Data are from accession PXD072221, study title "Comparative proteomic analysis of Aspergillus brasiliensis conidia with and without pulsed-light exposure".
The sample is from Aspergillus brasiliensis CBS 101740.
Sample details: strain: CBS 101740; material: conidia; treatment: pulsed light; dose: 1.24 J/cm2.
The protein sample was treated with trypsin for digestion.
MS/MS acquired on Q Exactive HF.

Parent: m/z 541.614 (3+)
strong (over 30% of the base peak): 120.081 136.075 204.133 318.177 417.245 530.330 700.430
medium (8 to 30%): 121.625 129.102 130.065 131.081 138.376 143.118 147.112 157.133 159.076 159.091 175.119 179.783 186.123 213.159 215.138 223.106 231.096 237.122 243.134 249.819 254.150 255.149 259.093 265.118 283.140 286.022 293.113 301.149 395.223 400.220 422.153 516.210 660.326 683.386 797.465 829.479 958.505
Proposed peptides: {"GTIETYEEGLIVNGK": "99%"}
PTMs: none
Molecular formula: C71H115N17O26
Theoretical neutral mass: 1621.8199 Da
Bonds covered: 8 of 14
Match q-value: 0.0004
Source protein: Glyceraldehyde-3-phosphate dehydrogenase (ASPBRDRAFT_196232, A0A1L9UKG1)
Protein positions: 57-71
Observed mass: 1621.820 Da
Peaks accounted for: 147.112 y1 +K, 204.133 y2 +G, 318.177 y3 +N, 417.245 y4 +V, 530.330 y5 +I, 700.430 y7 +GL, 829.479 y8 +E, 159.076 b2 +GT, 129.102 y1-H2O, 186.123 y2-H2O, 301.149 y3-NH3, 400.220 y4-NH3, 254.150 b3-H2O, 131.081 a2, 213.159 int(IV), 215.138 int(TI), 231.096 int(ET), 237.122 int(TY-CO), 243.134 int(IE), 259.093 int(EE), 265.118 int(TY), 293.113 int(YE), 422.153 int(YEE), 136.075 imm Y